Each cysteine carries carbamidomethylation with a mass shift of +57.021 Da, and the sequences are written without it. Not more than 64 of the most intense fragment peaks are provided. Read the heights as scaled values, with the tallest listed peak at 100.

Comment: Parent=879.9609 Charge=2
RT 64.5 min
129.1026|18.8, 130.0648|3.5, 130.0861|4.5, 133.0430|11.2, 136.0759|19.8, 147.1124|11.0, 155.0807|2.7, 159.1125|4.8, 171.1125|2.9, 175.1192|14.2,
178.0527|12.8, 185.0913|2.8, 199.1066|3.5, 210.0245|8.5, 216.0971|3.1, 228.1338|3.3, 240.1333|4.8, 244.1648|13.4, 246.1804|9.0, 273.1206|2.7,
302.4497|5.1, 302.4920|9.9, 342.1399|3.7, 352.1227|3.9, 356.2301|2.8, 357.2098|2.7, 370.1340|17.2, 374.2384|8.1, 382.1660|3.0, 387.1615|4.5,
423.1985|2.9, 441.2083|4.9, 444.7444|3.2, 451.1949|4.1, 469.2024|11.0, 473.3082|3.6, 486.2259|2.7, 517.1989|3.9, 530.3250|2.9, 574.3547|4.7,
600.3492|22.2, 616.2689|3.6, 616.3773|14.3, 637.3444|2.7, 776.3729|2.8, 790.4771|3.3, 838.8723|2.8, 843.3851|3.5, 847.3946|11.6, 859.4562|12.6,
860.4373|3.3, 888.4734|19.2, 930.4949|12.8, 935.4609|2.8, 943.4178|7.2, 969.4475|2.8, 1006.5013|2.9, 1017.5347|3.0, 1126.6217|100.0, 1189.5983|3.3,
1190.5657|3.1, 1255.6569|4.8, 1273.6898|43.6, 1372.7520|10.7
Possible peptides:
* NGSGAVFPVAGADVQTLR (prob. 0.90)
Intensity explained: 48%
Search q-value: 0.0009
Protein match: Sulfhydryl oxidase 1 (QSOX1, O00391)
Stretches of unproven order: N1-A5, P8-V9, G11-D13, V14-L17
Peak assignments:
int. AV 171.1125
y1 175.1192
int. SGA 216.0971
int. VQ 228.1338
int. GSGA 273.1206
b5-NH3 370.1340
b5 387.1615
b6-NH3 469.2024
b6 486.2259
b7-NH3 616.2689
y5 616.3773
y12^2 637.3444
y8 859.4562
y9 930.4949
y11 1126.6217
y12-H2O 1255.6569
y12 1273.6898
y13 1372.7520

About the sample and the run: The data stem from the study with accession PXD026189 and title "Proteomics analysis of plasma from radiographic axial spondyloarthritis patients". In terms of species, the sample is from Homo sapiens. Plasma proteomics of biologic-naive axial spondyloarthritis patients before and during treatment with the TNF inhibitor adalimumab, sampled at baseline, day 3-5, week 2 and week 14. Patients were classified as responders or non-responders by ASAS20 at week 14 to find markers of treatment effect and response. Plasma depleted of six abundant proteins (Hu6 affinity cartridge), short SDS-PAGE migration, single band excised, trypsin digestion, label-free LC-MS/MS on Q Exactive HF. Recorded for this sample: material: depleted plasma; treatment: adalimumab; clinical group: axial spondyloarthritis, non-responder. The proteins were cleaved with trypsin. The instrument was Q Exactive HF.